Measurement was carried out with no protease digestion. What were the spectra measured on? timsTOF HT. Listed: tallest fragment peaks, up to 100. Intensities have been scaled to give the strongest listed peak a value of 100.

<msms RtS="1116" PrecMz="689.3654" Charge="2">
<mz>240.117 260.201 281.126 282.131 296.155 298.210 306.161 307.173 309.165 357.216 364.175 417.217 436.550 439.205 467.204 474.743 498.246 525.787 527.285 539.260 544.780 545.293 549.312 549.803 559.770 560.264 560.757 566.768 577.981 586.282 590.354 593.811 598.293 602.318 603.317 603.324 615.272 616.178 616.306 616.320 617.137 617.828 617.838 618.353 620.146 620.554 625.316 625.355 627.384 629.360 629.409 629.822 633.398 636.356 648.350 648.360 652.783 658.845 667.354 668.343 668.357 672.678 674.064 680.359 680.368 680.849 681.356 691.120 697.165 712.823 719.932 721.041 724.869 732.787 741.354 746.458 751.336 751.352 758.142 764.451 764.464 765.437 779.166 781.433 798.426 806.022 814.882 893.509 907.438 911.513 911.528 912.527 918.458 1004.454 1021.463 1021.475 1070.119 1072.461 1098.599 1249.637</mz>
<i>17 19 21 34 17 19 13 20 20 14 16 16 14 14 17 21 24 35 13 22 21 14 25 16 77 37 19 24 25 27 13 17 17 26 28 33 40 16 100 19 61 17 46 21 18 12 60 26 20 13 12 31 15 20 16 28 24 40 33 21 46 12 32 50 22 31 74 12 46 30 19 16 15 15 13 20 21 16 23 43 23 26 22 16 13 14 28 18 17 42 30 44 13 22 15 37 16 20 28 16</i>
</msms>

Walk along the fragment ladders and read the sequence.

Charge 2+ and m/z 689.3654 put the neutral mass of the precursor at 1376.716 Da.

y-ion series, C-terminus onward, starting at 19.018 (water plus a proton):
y2 260.201: +241.183 = a gap, perhaps K + L/I
y ion 627.384: +367.183 = a gap, not read here
y ion 764.451: +137.067 = H
y ion 911.528: +147.077 = F
Delta mass, final y ion to intact peptide (MH+): 466.20 = a gap, not read here

b series, read from the N-terminus, starting from a proton (1.007):
b ion 281.126: +280.119 = a gap, not read here
b ion 467.204: +186.078 = W
b ion 751.336: +284.132 = a gap, perhaps F + H
b ion 907.438: +156.102 = R
b ion 1021.475: +114.037 = N
Final b -> MH+ less water: 338.24 = a gap, not read here

Given the precursor mass, the b ion at 1021.475 and the y ion at 260.201 break bonds that are 97.05 apart: P

Reading, N- to C-terminus: [280.119 Da]WFHRNP[241.183 Da] (unresolved stretches are given as masses).

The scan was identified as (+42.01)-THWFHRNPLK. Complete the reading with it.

- (+42.01)-TH: calculated 280.117, observed 280.119
- LK: calculated 241.179, observed 241.183
The peptide's calculated mass is 1376.710 Da.

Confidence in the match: very high, 99%
Peaks accounted for: {"y2": 260.20, "b2": 281.13, "a3": 439.21, "b3": 467.20, "y8²⁺": 549.31, "b8²⁺": 559.77, "b9²⁺": 616.31, "y9²⁺": 617.84, "y5": 627.38, "precursor-H2O²⁺": 680.36, "precursor-NH3²⁺": 680.85, "b5": 751.34, "y6": 764.45, "b6": 907.44, "y7": 911.53, "b7-NH3": 1004.45, "b7": 1021.48}